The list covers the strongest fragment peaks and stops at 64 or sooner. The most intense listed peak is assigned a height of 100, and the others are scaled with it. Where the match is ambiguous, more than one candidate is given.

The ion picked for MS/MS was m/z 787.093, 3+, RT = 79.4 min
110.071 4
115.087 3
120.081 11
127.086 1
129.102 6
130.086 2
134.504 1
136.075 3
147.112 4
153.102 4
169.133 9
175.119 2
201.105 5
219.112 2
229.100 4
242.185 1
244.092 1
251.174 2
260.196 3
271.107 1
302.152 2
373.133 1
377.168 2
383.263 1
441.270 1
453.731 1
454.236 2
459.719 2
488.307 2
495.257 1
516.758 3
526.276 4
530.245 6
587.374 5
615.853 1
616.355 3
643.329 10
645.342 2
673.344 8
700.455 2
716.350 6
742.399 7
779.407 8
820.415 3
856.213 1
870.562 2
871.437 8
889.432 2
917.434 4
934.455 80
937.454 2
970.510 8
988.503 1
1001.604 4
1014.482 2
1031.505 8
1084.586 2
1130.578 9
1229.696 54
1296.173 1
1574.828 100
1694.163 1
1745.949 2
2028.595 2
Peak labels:
m/z 147.112: y(1) +K
m/z 260.196: y(2) +I
m/z 488.307: y(4) +EV
m/z 587.374: y(5) +V
m/z 700.455: y(6) +L
m/z 870.562: y(7) +K[+42.0106]
m/z 1001.604: y(8) +M
m/z 1229.696: y(10) +PM
m/z 219.112: b(2) +FA
m/z 526.276: b(5) +GLH
m/z 673.344: b(6) +F
m/z 820.415: b(7) +F
m/z 934.455: b(8) +N
m/z 1031.505: b(9) +P
m/z 1130.578: b(10) +V
m/z 129.102: y(1)-H2O
m/z 130.086: y(1)-NH3
m/z 242.185: y(2)-H2O
m/z 917.434: b(8)-NH3
m/z 1014.482: b(9)-NH3
m/z 201.105: int(PM-CO)
m/z 229.100: int(PM)
m/z 302.152: int(MK[+42.0106])
m/z 383.263: int(K[+42.0106]LV)
m/z 441.270: int(LVEV)
m/z 530.245: int(PMMK[+42.0106])
m/z 643.329: int(PMMK[+42.0106]L)
m/z 742.399: int(PMMK[+42.0106]LV)
m/z 110.071: immonium H
m/z 120.081: immonium F
Rank 1: FAGLHFFNPVPMMK[+42.0106]LVEVIK (0.99)
Calculated monoisotopic mass: 2358.2632 Da
Backbone bonds with an ion: 14 of 19
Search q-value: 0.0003
From protein: Hydroxyacyl-coenzyme A dehydrogenase, mitochondrial (Hadh, Q61425)
Residues: 166-185
Residues the ladder does not order: F1-A2, G3-H5, P11-M12, E17-V18

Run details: The sample comes from Mus musculus. Conditions of this sample: genotype: PABPN1 knockdown (shRNA); extract: acetyl-lysine peptide enrichment. Digestion enzyme: trypsin. Acquired on Q Exactive.